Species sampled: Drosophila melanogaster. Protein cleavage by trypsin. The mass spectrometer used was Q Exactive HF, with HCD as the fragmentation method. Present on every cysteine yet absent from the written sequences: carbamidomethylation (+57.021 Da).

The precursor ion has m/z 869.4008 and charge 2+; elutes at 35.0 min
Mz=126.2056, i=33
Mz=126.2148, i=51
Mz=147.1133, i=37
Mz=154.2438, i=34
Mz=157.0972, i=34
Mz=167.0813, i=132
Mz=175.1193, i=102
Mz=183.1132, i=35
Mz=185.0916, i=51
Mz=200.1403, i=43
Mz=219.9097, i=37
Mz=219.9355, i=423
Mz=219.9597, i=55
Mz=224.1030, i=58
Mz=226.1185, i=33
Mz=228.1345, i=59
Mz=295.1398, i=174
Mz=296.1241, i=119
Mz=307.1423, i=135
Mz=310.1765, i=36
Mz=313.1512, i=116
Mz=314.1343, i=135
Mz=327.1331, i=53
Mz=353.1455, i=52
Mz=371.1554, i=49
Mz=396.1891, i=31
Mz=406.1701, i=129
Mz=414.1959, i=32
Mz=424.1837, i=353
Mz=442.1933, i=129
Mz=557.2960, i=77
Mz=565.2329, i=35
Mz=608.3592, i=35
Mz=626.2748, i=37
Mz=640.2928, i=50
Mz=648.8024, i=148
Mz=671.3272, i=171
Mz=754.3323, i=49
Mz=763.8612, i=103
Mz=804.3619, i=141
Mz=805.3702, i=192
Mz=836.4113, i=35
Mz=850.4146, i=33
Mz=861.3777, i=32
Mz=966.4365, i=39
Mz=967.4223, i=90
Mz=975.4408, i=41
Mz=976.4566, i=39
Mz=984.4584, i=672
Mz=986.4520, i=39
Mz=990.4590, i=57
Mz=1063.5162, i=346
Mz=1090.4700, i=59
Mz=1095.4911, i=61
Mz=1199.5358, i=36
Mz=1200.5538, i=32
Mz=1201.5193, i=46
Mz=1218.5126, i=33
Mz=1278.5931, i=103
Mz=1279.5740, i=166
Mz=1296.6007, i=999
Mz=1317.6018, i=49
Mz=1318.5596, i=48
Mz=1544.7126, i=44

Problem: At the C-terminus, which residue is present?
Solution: Lysine, written K.

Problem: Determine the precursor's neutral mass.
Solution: Multiplying (m/z − 1.00728) by 2 gives a neutral mass of 1736.787 Da.

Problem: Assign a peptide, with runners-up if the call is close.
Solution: AGPSEPSQPTDNHLCK
Estimated confidence: very high

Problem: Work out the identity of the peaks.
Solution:
- 1296.6007: y11
- 984.4584: y8
- 424.1837: b5-H2O
- 805.3702: y14++
- 295.1398: b4-H2O
- 671.3272: y5
- 1279.5740: y11-NH3
- 648.8024: y11++
- 307.1423: y2
- 314.1343: int(PSE)
- 167.0813: int(PS-H2O)
- 442.1933: b5
- 296.1241: int(PSE-H2O)
- 313.1512: b4
- 1278.5931: y11-H2O
- 967.4223: y8-NH3
- 557.2960: y4
- 1095.4911: y9-NH3
- 185.0916: int(PS)
- 640.2928: y11-NH3++
- 371.1554: int(GPSE)
- 754.3323: b8
- 1318.5596: b13
- 966.4365: y8-H2O
- 626.2748: b7
- 147.1133: y1
- 1199.5358: y10
- 565.2329: int(PTDNH)
- 157.0972: int(PS-CO)
- 226.1185: b3
- 414.1959: a5

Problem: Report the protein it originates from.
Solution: Bent, isoform F (bt, D1YSG0), residues 2581 to 2596 (not unique: other genes encoding it, 1).

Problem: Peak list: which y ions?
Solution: y1, y2, y4, y5, y8, y10, y11 and y14.